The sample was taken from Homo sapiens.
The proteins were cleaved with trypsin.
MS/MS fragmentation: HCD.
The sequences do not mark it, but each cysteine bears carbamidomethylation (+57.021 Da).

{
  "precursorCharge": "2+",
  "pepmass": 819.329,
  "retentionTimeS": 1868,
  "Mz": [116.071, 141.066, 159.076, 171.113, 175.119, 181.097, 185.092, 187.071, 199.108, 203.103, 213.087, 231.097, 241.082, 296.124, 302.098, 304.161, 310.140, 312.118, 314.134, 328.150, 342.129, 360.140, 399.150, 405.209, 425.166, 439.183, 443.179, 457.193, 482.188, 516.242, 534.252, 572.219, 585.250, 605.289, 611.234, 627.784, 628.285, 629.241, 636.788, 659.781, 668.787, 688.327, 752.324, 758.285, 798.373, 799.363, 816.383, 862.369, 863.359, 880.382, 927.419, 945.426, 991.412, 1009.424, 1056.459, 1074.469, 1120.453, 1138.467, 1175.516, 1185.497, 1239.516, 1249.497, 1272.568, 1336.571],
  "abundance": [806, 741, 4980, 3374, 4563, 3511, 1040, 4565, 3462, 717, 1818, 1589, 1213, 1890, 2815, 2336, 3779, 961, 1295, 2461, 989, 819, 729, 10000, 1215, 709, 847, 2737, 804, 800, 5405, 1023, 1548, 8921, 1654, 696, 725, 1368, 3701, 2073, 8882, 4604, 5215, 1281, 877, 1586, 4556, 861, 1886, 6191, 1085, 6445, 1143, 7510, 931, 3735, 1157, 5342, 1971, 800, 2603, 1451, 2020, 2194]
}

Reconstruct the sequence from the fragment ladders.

The precursor ion at m/z 819.329 carries charge 2+, so its neutral mass is 1636.643 Da.

y series, C-terminal residue first, counted from water plus a proton (19.018):
y1 175.119: +156.101 = R
y2 304.161: +129.042 = E
y3 405.209: +101.048 = T
y4 534.252: +129.043 = E
y5 605.289: +71.037 = A
y6 752.324: +147.035 = M(+15.99)
y7 880.382: +128.058 = Q
y8 1009.424: +129.042 = E
y9 1138.467: +129.043 = E
y10 1239.516: +101.049 = T
y11 1336.571: +97.055 = P
Between the last y ion and the whole peptide (MH+): 301.08 = a gap, not read here

For the b series, read from the N-terminus and start from a proton (1.007):
b? 187.071: +186.064 = a gap, perhaps W, or A + D, or E + G
b? 302.098: +115.027 = D
b? 399.150: +97.052 = P
b? 629.241: +230.091 = a gap, perhaps E + T, or M + V
b? 758.285: +129.044 = E

These steps get as far as {186.064}DPTEEQM[Oxidation]AETER, leaving the gaps open.

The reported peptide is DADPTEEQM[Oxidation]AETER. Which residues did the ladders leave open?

The gap of 186.064 is DA, calculated 186.064.
Calculated mass 1636.652 Da; observed 1636.643 Da.

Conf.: 0.99
Fragment annotation:
405.209,y3
605.289,y5
668.787,y11^2+
1009.424,y8
945.426,y8-64
880.382,y7
534.252,y4
1138.467,y9
752.324,y6
159.076,a2
688.327,y6-64
187.071,b2
175.119,y1
816.383,y7-64
310.140,internal PTE-18
1074.469,y9-64
636.788,y11-64^2+
181.097,internal PT-18
199.108,internal PT
171.113,internal PT-28
302.098,b3
457.193,internal PTEE
1239.516,y10
328.150,internal PTE
304.161,y2
1336.571,y11
659.781,y11-18^2+
1272.568,y11-64
1175.516,y10-64
296.124,internal DPT-18
863.359,y7-17
213.087,internal DP
611.234,b6-18
231.097,internal TE
585.250,internal PTEEQ
629.241,b6
314.134,internal DPT
758.285,b7
1120.453,y9-18
991.412,y8-18
185.092,internal DP-28
342.129,internal TEE-18
862.369,y7-18
443.179,internal DPTE
360.140,internal TEE
482.188,b5-18
516.242,y4-18
399.150,b4
203.103,internal TE-28